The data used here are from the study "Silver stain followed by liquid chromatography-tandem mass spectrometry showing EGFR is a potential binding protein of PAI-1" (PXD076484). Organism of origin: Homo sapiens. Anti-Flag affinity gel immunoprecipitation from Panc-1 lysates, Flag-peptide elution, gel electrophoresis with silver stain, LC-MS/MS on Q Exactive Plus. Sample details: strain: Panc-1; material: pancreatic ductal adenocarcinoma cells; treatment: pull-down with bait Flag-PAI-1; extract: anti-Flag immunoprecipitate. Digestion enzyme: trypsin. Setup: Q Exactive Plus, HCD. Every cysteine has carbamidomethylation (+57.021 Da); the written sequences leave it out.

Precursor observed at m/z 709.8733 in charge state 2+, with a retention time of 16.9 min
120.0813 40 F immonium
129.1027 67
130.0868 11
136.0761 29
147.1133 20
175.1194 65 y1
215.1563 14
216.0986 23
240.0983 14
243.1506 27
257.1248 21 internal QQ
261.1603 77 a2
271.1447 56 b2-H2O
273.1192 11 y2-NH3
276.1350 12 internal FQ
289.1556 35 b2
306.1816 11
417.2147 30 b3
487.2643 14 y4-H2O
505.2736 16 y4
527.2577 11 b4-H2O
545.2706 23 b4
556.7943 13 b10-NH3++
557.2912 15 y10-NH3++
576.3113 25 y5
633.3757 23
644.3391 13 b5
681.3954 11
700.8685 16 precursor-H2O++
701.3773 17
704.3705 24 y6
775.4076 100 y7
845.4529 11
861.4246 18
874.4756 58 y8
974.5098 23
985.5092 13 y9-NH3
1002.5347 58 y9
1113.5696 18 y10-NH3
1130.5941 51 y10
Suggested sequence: [+42.0106]-VFQQVAQASKDR
Reliability: 80%
Measured neutral mass: 1417.732 Da